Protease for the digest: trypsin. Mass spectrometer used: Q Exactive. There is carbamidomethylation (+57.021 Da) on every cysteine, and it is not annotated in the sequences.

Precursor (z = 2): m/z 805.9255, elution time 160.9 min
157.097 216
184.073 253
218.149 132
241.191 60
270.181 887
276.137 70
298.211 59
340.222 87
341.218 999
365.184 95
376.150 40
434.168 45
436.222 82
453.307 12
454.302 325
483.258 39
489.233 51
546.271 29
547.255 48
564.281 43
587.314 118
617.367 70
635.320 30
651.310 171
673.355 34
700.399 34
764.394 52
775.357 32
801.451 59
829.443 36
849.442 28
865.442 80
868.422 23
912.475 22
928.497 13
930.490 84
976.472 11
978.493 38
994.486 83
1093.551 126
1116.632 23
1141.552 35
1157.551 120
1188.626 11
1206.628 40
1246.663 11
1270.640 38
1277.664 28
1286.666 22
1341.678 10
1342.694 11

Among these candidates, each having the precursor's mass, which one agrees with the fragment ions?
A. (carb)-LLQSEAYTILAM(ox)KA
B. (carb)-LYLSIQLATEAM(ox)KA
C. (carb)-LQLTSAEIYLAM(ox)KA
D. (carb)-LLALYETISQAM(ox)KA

Choice D ((carb)-LLALYETISQAM(ox)KA). Matched b and y ion counts: 7 for A, 6 for B, 5 for C and 17 for D.

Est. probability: 90%
Peaks accounted for:
ion	m/z
b1	157.097
y2	218.149
b2	270.181
M(ox)K internal	276.137
LAL internal	298.211
b3	341.218
y3	365.184
SQAM(ox) internal	434.168
y4	436.222
b4	454.302
y9-NH3++	489.233
y5-NH3	547.255
y5	564.281
y6-CH4SO	587.314
b5	617.367
y6	651.310
y7-CH4SO	700.399
y7	764.394
y8-CH4SO	801.451
b7-H2O	829.443
y8	865.442
y9-CH4SO	930.490
y9-H2O	976.472
y9	994.486
y10-CH4SO	1093.551
y10	1157.551
y11-CH4SO	1206.628
b11	1246.663
y11	1270.640
y12-CH4SO	1277.664
y12	1341.678